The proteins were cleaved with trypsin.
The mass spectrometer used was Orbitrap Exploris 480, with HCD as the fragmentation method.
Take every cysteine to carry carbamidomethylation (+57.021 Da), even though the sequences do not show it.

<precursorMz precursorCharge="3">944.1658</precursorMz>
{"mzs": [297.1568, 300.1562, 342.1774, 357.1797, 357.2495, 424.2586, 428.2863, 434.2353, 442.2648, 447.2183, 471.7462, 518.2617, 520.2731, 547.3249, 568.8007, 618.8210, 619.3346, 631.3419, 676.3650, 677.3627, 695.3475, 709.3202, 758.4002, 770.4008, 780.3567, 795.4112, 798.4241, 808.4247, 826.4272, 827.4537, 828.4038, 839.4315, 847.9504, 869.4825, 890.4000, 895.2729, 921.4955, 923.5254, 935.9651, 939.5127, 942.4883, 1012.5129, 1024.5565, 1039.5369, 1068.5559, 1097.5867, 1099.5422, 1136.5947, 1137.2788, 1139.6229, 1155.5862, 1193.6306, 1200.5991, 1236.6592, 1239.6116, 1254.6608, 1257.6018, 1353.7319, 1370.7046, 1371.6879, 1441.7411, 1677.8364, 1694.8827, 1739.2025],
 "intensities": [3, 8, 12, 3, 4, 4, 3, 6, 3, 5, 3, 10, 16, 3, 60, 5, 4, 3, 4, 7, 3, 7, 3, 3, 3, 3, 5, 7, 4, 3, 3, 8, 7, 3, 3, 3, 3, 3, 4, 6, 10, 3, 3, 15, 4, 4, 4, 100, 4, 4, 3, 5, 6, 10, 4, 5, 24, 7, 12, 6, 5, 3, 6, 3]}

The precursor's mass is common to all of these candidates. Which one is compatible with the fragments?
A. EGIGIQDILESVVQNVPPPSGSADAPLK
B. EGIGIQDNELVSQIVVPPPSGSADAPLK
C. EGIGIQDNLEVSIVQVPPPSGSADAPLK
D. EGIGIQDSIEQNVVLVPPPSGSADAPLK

Option A: EGIGIQDILESVVQNVPPPSGSADAPLK. The counts of b and y ions that match are 18 for A, 12 for B, 12 for C and 12 for D.

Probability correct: 0.99
Ions assigned:
y3 357.25
y4 428.29
y8 758.40
y10 942.49
y10 2+ 471.75
y11 1039.54
y11 2+ 520.27
y12 1136.59
y12 2+ 568.80
b3 300.16
b4 357.18
b8 826.43
b9 939.51
b10 1068.56
b11 1155.59
b12 1254.66
b13 1353.73
b16 1694.88
y9-NH3 828.40
b8-H2O 808.42
b9-H2O 921.50
b12-H2O 1236.66
VQN internal 342.18